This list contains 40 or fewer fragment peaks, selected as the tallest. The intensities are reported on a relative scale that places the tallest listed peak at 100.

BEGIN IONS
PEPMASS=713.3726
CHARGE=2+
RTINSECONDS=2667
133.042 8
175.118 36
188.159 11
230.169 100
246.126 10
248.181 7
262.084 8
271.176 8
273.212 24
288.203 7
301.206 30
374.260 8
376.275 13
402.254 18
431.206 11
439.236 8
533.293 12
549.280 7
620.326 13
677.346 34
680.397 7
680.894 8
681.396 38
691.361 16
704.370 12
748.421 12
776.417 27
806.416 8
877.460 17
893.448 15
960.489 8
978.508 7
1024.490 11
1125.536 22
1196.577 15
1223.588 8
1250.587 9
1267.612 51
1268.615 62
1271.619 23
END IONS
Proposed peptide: [+229.1629]-ATMSGVTTC[+57.0215]LR
Certainty: almost certain, 99%
PTMs: a TMT 6/10/11-plex tag on the N-terminus and carbamidomethylation on C9
Mass error: -0.9 ppm
Matched intensity: 61%
Neutral mass: 1424.731 Da
Termini: one end was not made by the enzyme
Residues whose order the peaks leave open: none
Assignments: 175.12 y1, 288.20 y2, 549.28 y4, 806.42 y7, 893.45 y8, 1024.49 y9, 1125.54 y10, 301.21 b1, 402.25 b2, 533.29 b3, 620.33 b4, 677.35 b5, 776.42 b6, 877.46 b7, 978.51 b8, 271.18 y2-17, 431.21 y3-17, 273.21 a1, 374.26 a2, 748.42 a6, 704.37 prec-18^2, 262.08 int(TC[+57.0215]), 133.04 imm(C(cam)), 230.17 intact tag

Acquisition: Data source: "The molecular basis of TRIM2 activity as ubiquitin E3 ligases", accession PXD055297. Species listed for the study: Homo sapiens and Mus musculus. The proteins underwent trypsin digestion. MS/MS fragmentation: HCD.